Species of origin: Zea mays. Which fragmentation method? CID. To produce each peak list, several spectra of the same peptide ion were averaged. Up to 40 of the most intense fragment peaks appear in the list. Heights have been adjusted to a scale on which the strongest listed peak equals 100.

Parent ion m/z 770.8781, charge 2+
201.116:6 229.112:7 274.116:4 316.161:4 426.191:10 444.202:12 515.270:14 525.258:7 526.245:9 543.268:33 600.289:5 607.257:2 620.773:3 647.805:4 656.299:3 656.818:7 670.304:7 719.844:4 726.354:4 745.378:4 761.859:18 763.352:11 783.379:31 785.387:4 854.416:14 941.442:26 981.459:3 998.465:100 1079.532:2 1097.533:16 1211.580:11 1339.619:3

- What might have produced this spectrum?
  DLTNVGSAGDTYTVK
Match probability: 99%

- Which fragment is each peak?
  y6 = 726.354, y7 = 783.379, y8 = 854.416, y9 = 941.442, y10 = 998.465, y11 = 1097.533, y12 = 1211.580, y13++ = 656.818, b2 = 229.112, b4 = 444.202, b5 = 543.268, b6 = 600.289, y11-H2O = 1079.532, y13-H2O++ = 647.805, b4-H2O = 426.191, b5-H2O = 525.258, b5-NH3 = 526.245, b7-NH3 = 670.304, a2 = 201.116, a5 = 515.270, precursor-H2O++ = 761.859

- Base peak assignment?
  mz=998.465; ion=y10; description=the last 10 residues (GSAGDTYTVK), charge 1+

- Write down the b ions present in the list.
  b2, b4, b5 and b6.

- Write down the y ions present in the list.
  y6, y7, y8, y9, y10, y11, y12 and y13.